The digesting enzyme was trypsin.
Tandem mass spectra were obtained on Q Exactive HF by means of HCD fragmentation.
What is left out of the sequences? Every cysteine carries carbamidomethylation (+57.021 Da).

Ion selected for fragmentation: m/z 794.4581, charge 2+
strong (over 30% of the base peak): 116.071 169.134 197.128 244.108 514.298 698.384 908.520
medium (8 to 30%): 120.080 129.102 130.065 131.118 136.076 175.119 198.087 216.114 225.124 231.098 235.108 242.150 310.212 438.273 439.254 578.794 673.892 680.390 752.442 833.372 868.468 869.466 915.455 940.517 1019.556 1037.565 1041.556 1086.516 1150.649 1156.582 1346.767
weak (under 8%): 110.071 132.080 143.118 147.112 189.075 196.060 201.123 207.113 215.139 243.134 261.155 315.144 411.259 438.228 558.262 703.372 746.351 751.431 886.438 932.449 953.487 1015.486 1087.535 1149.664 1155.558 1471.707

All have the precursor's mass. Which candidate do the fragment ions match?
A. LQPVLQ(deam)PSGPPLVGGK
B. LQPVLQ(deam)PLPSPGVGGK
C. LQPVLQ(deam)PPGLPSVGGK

The answer is B, LQPVLQ(deam)PLPSPGVGGK.

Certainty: confident
Peak assignments: 147.112 is y1, 261.155 is y3, 514.298 is y6, 698.384 is y8, 908.520 is y10, 1037.565 is y11, 1150.649 is y12, 1346.767 is y14, 673.892 is y14++, 242.150 is b2, 438.273 is b4, 680.390 is b6, 129.102 is y1-H2O, 1019.556 is y11-H2O, 225.124 is b2-NH3, 310.212 is PVL internal, 439.254 is PVLQ(deam) internal